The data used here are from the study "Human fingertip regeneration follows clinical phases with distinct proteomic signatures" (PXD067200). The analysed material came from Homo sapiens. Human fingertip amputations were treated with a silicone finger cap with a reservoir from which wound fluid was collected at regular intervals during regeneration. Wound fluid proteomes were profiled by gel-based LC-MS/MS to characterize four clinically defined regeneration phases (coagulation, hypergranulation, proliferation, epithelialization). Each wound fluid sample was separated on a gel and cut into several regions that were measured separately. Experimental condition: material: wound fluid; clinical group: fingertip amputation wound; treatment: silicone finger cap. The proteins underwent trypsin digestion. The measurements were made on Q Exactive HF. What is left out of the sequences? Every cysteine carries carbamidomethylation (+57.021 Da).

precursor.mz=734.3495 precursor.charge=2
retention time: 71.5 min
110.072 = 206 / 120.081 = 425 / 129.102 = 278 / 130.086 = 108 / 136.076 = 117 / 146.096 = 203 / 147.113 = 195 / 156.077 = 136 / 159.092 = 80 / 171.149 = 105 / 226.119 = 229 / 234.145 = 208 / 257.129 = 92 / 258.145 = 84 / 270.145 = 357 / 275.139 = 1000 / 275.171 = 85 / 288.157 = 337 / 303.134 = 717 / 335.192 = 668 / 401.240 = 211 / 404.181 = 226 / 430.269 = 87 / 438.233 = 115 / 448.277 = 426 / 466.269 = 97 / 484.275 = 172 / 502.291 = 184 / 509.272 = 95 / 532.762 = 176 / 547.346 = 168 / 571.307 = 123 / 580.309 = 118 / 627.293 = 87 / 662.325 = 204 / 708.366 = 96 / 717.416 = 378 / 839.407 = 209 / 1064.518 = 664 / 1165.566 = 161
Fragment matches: 147.113 (y1); 275.171 (y2); 438.233 (y3); 509.272 (y4); 580.309 (y5); 708.366 (y6); 839.407 (y7); 1064.518 (y9); 532.762 (y9^2); 1165.566 (y10); 303.134 (b2); 404.181 (b3); 129.102 (y1-H2O); 130.086 (y1-NH3); 258.145 (y2-NH3); 275.139 (a2); 226.119 (int PQ); 627.293 (int PQMQAA); 120.081 (Imm-F); 136.076 (Imm-Y)
Proposed peptide: [+26.0157]-EFTPQMQAAYQK [probable]
Monoisotopic mass: 1466.6864 Da | Precursor mass error: -1.3 ppm | Intensity explained: 54% | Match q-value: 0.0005 | Taxon: Homo sapiens | Order taken from the database: E1-F2, P4-Q5